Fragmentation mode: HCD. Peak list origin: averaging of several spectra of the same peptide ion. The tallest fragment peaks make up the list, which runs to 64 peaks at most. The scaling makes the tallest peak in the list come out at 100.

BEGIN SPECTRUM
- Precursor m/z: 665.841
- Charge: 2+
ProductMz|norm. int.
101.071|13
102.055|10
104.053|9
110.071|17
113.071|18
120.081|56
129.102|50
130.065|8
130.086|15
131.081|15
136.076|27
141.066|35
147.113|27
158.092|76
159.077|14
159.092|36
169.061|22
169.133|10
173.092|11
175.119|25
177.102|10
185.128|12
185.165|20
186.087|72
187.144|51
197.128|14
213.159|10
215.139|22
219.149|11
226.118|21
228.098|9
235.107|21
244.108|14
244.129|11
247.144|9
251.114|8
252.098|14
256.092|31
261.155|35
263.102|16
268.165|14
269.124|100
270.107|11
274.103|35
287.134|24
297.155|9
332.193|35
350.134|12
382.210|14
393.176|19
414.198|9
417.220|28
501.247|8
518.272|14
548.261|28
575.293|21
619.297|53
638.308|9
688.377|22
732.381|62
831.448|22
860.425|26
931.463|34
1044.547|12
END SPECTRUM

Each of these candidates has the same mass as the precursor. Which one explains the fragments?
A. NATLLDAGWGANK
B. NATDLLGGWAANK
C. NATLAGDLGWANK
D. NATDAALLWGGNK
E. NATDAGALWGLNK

NATLAGDLGWANK, candidate C. Tally of matched b and y ions: 8 for A, 6 for B, 11 for C, 5 for D and 5 for E.

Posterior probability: 0.99
Annotation:
mz,ion
147.11,y(1)
261.16,y(2)
332.19,y(3)
518.27,y(4)
575.29,y(5)
688.38,y(6)
860.43,y(8)
931.46,y(9)
1044.55,y(10)
186.09,b(2)
287.13,b(3)
129.10,y(1)-H2O
130.09,y(1)-NH3
244.13,y(2)-NH3
501.25,y(4)-NH3
169.06,b(2)-NH3
269.12,b(3)-H2O
270.11,b(3)-NH3
382.21,b(4)-H2O
158.09,a(2)
173.09,internal-AT
185.13,internal-LA
187.14,internal-TL-CO
197.13,internal-TL-H2O
215.14,internal-TL
244.11,internal-GW
159.09,W immonium